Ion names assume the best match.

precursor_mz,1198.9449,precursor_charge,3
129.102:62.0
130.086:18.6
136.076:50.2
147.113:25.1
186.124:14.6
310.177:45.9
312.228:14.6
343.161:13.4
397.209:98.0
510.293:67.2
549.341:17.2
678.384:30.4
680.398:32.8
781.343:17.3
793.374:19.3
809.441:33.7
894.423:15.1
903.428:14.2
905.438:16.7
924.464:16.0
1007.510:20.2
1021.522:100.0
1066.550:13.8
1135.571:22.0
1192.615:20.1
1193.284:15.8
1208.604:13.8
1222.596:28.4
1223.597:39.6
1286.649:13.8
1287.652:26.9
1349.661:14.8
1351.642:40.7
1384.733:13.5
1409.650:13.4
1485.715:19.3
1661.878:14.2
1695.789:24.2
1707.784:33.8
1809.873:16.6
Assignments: -
Sequences that fit: no peptide assigned
Precursor neutral mass: 3593.813 Da

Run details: The material is from Borreliella burgdorferi. Sample details: run type: fraction series; strain: B31-5A4; extract: total proteome, high pH reversed-phase fractionation; fraction: fraction 4.